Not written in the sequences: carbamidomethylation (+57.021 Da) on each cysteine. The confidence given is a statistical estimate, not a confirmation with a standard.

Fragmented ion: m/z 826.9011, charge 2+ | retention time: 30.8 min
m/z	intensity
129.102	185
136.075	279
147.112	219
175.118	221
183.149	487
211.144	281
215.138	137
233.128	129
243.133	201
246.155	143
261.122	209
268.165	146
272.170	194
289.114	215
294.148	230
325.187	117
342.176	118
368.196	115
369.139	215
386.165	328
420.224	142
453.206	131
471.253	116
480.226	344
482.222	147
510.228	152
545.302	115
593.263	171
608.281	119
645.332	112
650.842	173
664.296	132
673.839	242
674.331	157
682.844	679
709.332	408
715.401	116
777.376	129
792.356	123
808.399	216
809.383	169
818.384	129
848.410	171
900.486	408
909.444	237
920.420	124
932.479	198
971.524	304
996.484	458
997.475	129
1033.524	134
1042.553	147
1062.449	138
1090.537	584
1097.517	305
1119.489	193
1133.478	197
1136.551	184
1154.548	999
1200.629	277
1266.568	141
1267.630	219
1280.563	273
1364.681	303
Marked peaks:
129.102 → y1-H2O
147.112 → y1
183.149 → int. PL-CO
211.144 → int. PL
268.165 → int. PLG
289.114 → b3
294.148 → y2
325.187 → int. NPL
369.139 → b4-NH3
386.165 → b4
480.226 → y3
482.222 → b5-NH3
608.281 → y4
645.332 → y5-CH4SO
650.842 → y12-CH4SO^2
673.839 → y12-H2O^2
674.331 → y12-NH3^2
682.844 → y12^2
709.332 → y5
808.399 → y6
818.384 → parent-NH3^2
909.444 → y7
932.479 → y8-CH4SO
996.484 → y8
1033.524 → y9-CH4SO
1097.517 → y9
1154.548 → y10
1267.630 → y11
1364.681 → y12
Call: SSNPLGTSTVTQWM(ox)K (0.99)
Precursor error: +0.0 ppm
Measured neutral mass: 1651.788 Da

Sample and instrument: Sample: Arabidopsis thaliana. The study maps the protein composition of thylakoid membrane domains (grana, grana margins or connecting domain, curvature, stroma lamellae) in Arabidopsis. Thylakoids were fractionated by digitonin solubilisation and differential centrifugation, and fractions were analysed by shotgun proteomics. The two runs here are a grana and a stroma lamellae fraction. Sample details: strain: Col-0; genotype: wild type; material: thylakoid stroma lamellae fraction. The peptides come from proteins digested with trypsin. Instrument: Q Exactive; fragmentation: HCD.